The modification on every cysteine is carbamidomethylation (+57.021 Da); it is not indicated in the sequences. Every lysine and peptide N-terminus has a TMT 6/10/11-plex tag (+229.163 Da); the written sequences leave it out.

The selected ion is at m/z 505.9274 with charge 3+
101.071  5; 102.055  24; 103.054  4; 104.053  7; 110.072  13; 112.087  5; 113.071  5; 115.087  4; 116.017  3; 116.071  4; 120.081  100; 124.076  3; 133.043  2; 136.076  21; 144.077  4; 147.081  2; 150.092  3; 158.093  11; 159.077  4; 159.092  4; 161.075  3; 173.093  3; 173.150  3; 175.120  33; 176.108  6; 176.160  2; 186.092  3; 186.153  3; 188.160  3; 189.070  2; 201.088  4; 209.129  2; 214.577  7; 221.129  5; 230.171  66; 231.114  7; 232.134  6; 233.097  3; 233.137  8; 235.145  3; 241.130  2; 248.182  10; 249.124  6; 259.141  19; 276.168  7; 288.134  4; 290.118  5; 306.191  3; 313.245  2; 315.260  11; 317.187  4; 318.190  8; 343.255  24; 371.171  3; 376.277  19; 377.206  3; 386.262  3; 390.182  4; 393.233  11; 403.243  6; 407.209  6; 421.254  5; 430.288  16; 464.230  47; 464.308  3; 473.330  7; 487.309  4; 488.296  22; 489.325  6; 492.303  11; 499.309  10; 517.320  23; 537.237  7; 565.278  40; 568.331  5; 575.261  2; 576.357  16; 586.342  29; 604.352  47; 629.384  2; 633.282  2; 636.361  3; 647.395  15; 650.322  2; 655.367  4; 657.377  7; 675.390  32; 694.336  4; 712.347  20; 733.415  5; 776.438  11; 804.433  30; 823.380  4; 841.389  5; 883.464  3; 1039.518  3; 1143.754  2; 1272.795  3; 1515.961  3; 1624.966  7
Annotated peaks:
ion	m/z
y1 +R	175.120
y2 +T	276.168
y3 +M	407.209
y4 +G	464.230
y5 +T	565.278
y6 +F	712.347
y7 +E	841.389
b1 +L	343.255
b2 +S	430.288
b3 +S	517.320
b4 +S	604.352
b5 +A	675.390
b6 +E	804.433
y1-NH3	158.093
y2-NH3	259.141
y3-NH3	390.182
y6-H2O	694.336
y7-H2O	823.380
b3-H2O	499.309
b4-H2O	586.342
b5-H2O	657.377
a1	315.260
a3	489.325
a4	576.357
a5	647.395
a6	776.438
int(SA)	159.077
int(GM-CO)	161.075
int(AE-CO)	173.093
int(GM)	189.070
int(AE)	201.088
int(FT-CO)	221.129
int(FT-H2O)	231.114
int(MT)	233.097
int(FT)	249.124
int(TGM)	290.118
imm(E)	102.055
imm(M)	104.053
imm(R-NH3)	112.087
imm(F)	120.081
intact tag	230.171
Candidates, best first:
  LSSSAEFTGMTR: 0.99
Mods: only the fixed ones; Monoisotopic mass: 1514.7602 Da; Cleavages seen: 11 of 11; Species: Homo sapiens; Measured neutral mass: 1514.760 Da

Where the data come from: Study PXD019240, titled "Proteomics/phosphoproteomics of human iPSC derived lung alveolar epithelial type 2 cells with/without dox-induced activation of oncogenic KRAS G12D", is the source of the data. The origin of the sample is Homo sapiens. Sample conditions: strain: iPSC line with NKX2-1 GFP and SFTPC tdTomato reporters; material: iPSC-derived alveolar epithelial type 2 cells; genotype: doxycycline-inducible KRAS G12D in AAVS1; extract: whole proteome; tmt mix: doxycycline vs vehicle. Proteolytic enzyme: trypsin. Acquisition instrument: Q Exactive HF-X. Where isotope peaks gave a fragment's charge, it was converted to its singly charged m/z.